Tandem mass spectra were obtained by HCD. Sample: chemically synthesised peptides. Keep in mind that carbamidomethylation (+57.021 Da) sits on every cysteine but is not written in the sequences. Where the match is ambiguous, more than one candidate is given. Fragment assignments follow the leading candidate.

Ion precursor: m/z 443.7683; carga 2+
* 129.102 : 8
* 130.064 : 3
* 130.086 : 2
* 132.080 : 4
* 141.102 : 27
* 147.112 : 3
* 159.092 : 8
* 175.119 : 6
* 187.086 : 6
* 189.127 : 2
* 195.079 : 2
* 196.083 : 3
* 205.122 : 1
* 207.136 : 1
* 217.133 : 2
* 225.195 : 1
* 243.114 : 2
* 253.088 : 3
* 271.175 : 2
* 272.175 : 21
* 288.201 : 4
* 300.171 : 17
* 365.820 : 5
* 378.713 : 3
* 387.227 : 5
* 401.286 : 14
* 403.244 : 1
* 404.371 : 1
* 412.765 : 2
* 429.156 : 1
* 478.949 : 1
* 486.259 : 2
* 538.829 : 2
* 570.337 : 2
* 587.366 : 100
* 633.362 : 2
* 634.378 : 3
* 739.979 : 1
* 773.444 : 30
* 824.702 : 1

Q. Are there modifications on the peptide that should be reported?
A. No, nothing to report.

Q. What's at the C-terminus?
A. R = arginine.

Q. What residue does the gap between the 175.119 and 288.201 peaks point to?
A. For a gap of 113.082, the match is leucine or isoleucine (L/I), with residue mass 113.084.

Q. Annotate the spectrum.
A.
175.119: y1 +R
288.201: y2 +I
401.286: y3 +I
587.366: y4 +W
773.444: y5 +W
387.227: y5++
300.171: b2 +IW
271.175: y2-NH3
570.337: y4-NH3
378.713: y5-NH3++
272.175: a2
159.092: imm W

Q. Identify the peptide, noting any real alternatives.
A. IWWIIR
Certainty: near certain

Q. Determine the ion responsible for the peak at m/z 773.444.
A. The identity of the m/z 773.444 peak is y5: the last 5 residues (WWIIR), charge 1+.